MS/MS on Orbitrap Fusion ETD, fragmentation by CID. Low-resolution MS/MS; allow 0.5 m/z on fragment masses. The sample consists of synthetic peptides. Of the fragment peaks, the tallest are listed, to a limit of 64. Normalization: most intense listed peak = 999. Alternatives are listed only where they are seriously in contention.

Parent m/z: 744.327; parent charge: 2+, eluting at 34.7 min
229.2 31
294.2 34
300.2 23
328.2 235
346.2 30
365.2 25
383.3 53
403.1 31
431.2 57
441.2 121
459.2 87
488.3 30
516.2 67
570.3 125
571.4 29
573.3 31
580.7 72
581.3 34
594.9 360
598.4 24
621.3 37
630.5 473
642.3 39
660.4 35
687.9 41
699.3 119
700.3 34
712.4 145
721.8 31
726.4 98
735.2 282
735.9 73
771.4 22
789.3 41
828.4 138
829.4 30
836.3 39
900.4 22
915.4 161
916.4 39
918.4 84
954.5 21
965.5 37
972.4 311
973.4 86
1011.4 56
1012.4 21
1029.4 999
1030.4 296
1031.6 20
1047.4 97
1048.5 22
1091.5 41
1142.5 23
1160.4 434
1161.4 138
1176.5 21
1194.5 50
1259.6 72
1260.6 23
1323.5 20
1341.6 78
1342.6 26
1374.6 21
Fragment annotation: 229.2: b2; 294.2: y2; 300.2: a3; 328.2: b3; 431.2: a4; 441.2: y3 or b4-18; 459.2: b4; 488.3: a5; 516.2: b5; 570.3: y4; 571.4: y4 isotope; 573.3: b6; 630.5: y11^2+; 642.3: b7-18; 660.4: b7; 687.9: y12^2+; 699.3: y5; 700.3: y5 isotope; 735.2: precursor-18^2+; 771.4: b8-18; 789.3: b8; 828.4: y6; 829.4: y6 isotope; 900.4: b9-18; 915.4: y7; 916.4: y7 isotope; 918.4: b9; 954.5: y8-18; 972.4: y8; 973.4: y8 isotope; 1011.4: y9-18; 1029.4: y9; 1030.4: y9 isotope; 1047.4: b10; 1048.5: b10 isotope; 1142.5: y10-18; 1160.4: y10; 1161.4: y10 isotope; 1176.5: b11-18; 1194.5: b11; 1259.6: y11; 1260.6: y11 isotope; 1323.5: b12-18; 1341.6: b12; 1342.6: b12 isotope; 1374.6: y12
Match: IDVMGGSEEEFM[+15.9949]K (99%)
Modifications: oxidation on M12; Monoisotopic mass: 1486.6320 Da; Bonds covered: 12 of 12; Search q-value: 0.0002; Observed mass: 1486.639 Da; Residues the ladder does not order: none